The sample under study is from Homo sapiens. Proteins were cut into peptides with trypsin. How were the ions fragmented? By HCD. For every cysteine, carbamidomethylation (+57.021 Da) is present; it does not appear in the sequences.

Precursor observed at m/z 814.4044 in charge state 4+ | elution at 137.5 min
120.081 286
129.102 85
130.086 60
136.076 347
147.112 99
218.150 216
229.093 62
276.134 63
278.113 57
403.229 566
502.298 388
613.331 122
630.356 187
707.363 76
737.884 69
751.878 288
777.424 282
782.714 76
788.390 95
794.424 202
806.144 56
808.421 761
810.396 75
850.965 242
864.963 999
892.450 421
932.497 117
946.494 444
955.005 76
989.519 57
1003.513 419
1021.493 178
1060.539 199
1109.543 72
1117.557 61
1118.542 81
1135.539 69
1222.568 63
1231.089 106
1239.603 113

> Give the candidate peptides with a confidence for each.
GICFIRTSRPENAIIYNNNEDFQVGQAK
Probability: 99%

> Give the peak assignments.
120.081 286 imm. F
129.102 85 y1-18
130.086 60 y1-17
136.076 347 imm. Y
147.112 99 y1
218.150 216 y2
229.093 62 int NN
276.134 63 int FQ
278.113 57 int YN
403.229 566 y4
502.298 388 y5
613.331 122 y6-17
630.356 187 y6
707.363 76 b18^3
737.884 69 ?
751.878 288 b13^2
777.424 282 y7
782.714 76 ?
788.390 95 b20^3
794.424 202 ?
806.144 56 ?
808.421 761 b14^2
810.396 75 ?
850.965 242 ?
864.963 999 b15^2
892.450 421 y8
932.497 117 ?
946.494 444 b16^2
955.005 76 ?
989.519 57 ?
1003.513 419 b17^2
1021.493 178 y9
1060.539 199 b18^2
1109.543 72 ?
1117.557 61 b19^2
1118.542 81 ?
1135.539 69 y10
1222.568 63 ?
1231.089 106 b21-17^2
1239.603 113 b21^2

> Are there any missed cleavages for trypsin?
1: after R6.

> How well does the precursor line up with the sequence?
The calculated m/z comes out at 814.4057, for an error of -1.6 ppm.

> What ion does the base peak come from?
The m/z 864.963 peak is b15^2, meaning the first 15 residues (GICFIRTSRPENAII), charge 2+.